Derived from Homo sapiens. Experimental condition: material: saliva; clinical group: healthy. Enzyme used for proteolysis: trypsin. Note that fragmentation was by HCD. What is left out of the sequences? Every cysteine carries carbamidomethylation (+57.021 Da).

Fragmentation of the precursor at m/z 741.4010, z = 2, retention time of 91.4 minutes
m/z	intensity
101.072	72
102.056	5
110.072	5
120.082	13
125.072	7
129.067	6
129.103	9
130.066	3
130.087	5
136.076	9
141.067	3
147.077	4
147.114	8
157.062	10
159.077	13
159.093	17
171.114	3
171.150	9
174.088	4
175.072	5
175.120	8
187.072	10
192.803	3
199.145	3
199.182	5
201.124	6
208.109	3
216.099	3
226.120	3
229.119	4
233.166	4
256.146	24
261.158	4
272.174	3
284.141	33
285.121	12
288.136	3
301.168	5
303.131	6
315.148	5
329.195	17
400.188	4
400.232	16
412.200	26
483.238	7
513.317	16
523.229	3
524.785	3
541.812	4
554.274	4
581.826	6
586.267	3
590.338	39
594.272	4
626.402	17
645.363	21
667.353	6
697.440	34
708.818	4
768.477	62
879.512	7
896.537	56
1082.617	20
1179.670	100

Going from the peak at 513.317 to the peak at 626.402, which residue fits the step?
A residue mass of 113.084, that of leucine or isoleucine (L/I), matches the observed gap of 113.085.

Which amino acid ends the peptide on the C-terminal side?
It is arginine (R).

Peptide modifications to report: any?
No, none to report.

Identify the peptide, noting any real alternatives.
{"SSQPWQAALLAGPR": "secure"}

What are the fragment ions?
Q immonium	101.072
internal AG	129.067
a2	147.077
b2-H2O	157.062
W immonium	159.093
b2	175.072
y1	175.120
internal SQ	216.099
internal QP	226.120
internal PW-CO	256.146
y2	272.174
internal PW	284.141
b3-H2O	285.121
b3	303.131
internal WQ	315.148
y3	329.195
b4	400.188
y4	400.232
internal QPW	412.200
internal PWQA	483.238
y5	513.317
y10^2	541.812
internal PWQAA	554.274
y11-NH3^2	581.826
b5	586.267
y11^2	590.338
y6	626.402
y7	697.440
y8	768.477
y9-NH3	879.512
y9	896.537
y10	1082.617
y11	1179.670

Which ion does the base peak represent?
The signal at m/z 1179.670 corresponds to y11, namely the last 11 residues (PWQAALLAGPR), charge 1+.

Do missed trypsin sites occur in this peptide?
No, none.